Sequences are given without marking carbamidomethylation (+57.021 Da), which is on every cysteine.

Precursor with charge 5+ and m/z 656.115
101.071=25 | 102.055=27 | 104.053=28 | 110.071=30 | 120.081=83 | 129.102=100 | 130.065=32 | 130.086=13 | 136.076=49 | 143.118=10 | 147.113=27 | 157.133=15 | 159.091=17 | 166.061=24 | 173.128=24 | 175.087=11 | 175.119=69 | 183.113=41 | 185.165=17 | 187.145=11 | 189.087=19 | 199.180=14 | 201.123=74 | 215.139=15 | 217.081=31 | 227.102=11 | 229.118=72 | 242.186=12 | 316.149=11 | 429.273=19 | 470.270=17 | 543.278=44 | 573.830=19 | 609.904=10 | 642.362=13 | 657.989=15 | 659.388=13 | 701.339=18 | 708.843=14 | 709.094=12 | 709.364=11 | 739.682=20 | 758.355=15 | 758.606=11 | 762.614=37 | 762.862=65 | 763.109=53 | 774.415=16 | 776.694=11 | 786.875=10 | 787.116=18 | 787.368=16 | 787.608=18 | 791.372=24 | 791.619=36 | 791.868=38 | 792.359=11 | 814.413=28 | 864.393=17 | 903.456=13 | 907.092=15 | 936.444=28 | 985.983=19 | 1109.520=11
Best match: LDSELKNMQDMVEDYRNKYEDEINKR isolated at M+1
Confidence in the match: 90%
Modifications: none
Calculated monoisotopic mass: 3274.5234 Da
Backbone bonds with an ion: 11 of 25
Source protein: Keratin, type II cytoskeletal 1 (KRT1, P04264)
Protein positions: 252-277
Measured neutral mass: 3275.539 Da (M+1 peak)
Peak assignments: {"101.071": "imm Q", "102.055": "imm E", "104.053": "imm M", "136.076": "imm Y", "175.119": "y1+", "201.123": "a2+", "229.118": "b2+", "316.149": "b3+", "543.278": "y12+++", "642.362": "y5-NH3+", "659.388": "y5+", "701.339": "y16+++", "739.682": "y17+++", "758.355": "b13-H2O++", "774.415": "y6+", "814.413": "y12++", "903.456": "y7+", "936.444": "y14++", "985.983": "y15++"}

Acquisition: The sample was prepared from Homo sapiens. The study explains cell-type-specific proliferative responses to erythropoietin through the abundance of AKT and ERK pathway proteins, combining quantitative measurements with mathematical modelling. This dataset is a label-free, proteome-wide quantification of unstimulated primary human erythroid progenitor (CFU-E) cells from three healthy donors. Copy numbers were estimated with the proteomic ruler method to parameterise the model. Experimental condition: strain: primary erythroid progenitor (CFU-E) cells; material: whole cell lysate; clinical group: healthy donor; treatment: unstimulated, growth factor deprived; method: label-free LC-MS/MS, Q Exactive. The protease used was trypsin. These are HCD spectra.